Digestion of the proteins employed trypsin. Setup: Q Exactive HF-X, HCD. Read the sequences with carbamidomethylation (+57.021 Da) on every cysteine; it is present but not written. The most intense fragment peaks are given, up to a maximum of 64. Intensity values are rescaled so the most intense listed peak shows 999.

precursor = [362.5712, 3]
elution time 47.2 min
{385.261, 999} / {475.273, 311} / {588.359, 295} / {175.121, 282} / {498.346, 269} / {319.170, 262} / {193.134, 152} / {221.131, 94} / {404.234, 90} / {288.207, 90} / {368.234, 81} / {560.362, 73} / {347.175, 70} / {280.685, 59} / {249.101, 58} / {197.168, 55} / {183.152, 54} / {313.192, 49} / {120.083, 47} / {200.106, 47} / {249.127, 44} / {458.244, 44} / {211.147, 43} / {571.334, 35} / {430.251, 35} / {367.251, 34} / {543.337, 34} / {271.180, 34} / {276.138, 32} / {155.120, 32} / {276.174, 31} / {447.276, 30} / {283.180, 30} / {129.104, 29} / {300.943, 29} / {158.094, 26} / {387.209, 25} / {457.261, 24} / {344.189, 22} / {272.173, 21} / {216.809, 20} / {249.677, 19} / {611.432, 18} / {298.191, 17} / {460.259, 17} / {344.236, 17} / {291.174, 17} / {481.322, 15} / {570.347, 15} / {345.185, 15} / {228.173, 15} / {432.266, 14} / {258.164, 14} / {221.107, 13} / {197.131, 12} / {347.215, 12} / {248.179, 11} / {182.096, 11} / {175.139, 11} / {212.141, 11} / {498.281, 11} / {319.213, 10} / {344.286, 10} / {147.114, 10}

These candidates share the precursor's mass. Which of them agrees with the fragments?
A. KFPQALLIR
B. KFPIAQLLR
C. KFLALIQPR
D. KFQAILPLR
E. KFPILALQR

Candidate D. A count of matched b and y ions gives 3 for A, 3 for B, 3 for C, 11 for D and 2 for E.

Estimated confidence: 99%
Annotation:
175.121 y1
288.207 y2
385.261 y3
193.134 y3^2+
498.346 y4
249.677 y4^2+
611.432 y5
276.174 b2
404.234 b3
475.273 b4
588.359 b5
158.094 y1-17
271.180 y2-17
367.251 y3-18
368.234 y3-17
481.322 y4-17
258.164 b2-18
387.209 b3-17
457.261 b4-18
458.244 b4-17
570.347 b5-18
571.334 b5-17
248.179 a2
447.276 a4
560.362 a5
183.152 int LP-28
200.106 int QA
211.147 int LP
276.138 int FQ
313.192 int QAI
347.175 int FQA
460.259 int FQAI
120.083 F immonium